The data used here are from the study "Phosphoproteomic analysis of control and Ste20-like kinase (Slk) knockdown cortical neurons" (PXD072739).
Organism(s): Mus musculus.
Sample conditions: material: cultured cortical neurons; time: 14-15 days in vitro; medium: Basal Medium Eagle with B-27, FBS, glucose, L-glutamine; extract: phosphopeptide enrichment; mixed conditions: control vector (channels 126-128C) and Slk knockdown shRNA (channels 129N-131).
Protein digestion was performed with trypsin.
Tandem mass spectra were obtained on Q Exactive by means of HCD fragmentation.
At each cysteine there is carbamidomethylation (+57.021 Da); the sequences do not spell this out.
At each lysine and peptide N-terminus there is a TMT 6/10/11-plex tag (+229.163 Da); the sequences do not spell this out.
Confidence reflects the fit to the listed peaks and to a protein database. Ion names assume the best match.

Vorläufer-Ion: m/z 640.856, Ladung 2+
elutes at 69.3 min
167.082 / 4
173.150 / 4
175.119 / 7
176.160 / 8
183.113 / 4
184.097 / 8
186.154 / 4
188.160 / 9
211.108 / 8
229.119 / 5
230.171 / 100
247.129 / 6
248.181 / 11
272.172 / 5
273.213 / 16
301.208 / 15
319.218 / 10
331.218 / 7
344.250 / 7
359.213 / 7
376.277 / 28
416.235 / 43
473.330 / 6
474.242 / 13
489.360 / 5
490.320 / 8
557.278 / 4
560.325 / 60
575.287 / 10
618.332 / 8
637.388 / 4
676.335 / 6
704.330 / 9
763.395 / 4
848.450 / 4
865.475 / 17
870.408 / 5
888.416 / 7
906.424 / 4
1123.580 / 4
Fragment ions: 376.277 (y1 +K) | 490.320 (y2 +N) | 637.388 (y3 +F) | 865.475 (y5 +NN) | 301.208 (b1 +A) | 416.235 (b2 +D) | 848.450 (y5-17) | 273.213 (a1) | 230.171 (tag ion)
Plausible peptides:
1. ADNNFNK | 98%
PTMs: only the fixed ones | Formula: C50[13C]8H91N13[15N]2O17 | Calculated mass: 1279.6926 Da | Matched intensity: 47% | Backbone bonds with an ion: 5 of 6 | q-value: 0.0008 | From protein: Immunoglobulin G-binding protein A (spa, P38507) | Species: Staphylococcus aureus